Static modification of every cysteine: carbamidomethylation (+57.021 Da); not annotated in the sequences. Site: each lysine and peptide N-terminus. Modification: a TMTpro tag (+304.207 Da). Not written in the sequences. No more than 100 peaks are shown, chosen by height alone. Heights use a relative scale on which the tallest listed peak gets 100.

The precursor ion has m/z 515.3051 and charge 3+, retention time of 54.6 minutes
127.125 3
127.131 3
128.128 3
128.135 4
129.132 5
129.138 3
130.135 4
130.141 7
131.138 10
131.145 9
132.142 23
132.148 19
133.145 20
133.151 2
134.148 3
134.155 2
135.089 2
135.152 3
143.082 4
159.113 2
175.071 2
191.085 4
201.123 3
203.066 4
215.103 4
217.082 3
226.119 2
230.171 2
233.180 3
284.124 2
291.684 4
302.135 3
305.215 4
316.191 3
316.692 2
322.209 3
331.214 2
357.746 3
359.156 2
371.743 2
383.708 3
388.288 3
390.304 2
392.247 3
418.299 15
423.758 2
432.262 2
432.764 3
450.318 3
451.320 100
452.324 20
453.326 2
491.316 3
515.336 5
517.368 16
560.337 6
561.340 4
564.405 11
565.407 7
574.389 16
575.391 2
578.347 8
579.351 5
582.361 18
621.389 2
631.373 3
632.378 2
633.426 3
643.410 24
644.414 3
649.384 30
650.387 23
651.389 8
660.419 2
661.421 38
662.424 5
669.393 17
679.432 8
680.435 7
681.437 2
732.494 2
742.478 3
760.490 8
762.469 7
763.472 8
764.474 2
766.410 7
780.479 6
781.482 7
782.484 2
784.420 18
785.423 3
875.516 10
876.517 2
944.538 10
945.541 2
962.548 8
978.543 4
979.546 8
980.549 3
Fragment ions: 451.32 [y1], 582.36 [y2], 291.68 [y2++], 669.39 [y3], 784.42 [y4], 418.30 [b1], 517.37 [b2], 574.39 [b3], 661.42 [b4], 760.49 [b5], 875.52 [b6], 962.55 [b7], 766.41 [y4-H2O], 383.71 [y4-H2O++], 643.41 [b4-H2O], 742.48 [b5-H2O], 944.54 [b7-H2O], 390.30 [a1], 633.43 [a4], 732.49 [a5], 175.07 [int. DS-CO], 203.07 [int. DS], 215.10 [int. VD], 284.12 [int. SVD-H2O], 302.14 [int. SVD], 359.16 [int. GSVD], 305.22 [tag ion], 127.13 [tag reporter], 127.13 [tag reporter], 128.13 [tag reporter], 128.14 [tag reporter], 129.13 [tag reporter], 129.14 [tag reporter], 130.14 [tag reporter], 130.14 [tag reporter], 131.14 [tag reporter], 131.15 [tag reporter], 132.14 [tag reporter], 132.15 [tag reporter], 133.15 [tag reporter], 133.15 [tag reporter], 134.15 [tag reporter], 134.16 [tag reporter], 135.15 [tag reporter], 452.32 [y1 isotope], 453.33 [y1 2nd isotope], 575.39 [b3 isotope], 644.41 [b4-H2O isotope], 662.42 [b4 isotope], 785.42 [y4 isotope], 876.52 [b6 isotope], 945.54 [b7-H2O isotope]
Peptide candidates:
1) LVGSVDSMK	0.99
Molecular formula: C55[13C]14H120N12[15N]4O20S
Calculated monoisotopic mass: 1542.8937 Da
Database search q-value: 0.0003
Source protein: Brefeldin A-inhibited guanine nucleotide-exchange protein 3 (Arfgef3, Q3UGY8)
Location: 332-340
Organism: Mus musculus
Precursor neutral mass: 1542.893 Da

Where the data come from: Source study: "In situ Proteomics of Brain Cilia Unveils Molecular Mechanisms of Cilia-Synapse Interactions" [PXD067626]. The analysed material came from Mus musculus. Recorded for this sample: extract: streptavidin-enriched biotinylated proteins; fraction: fraction 7. Digest: trypsin. The peptide ions were fragmented by HCD.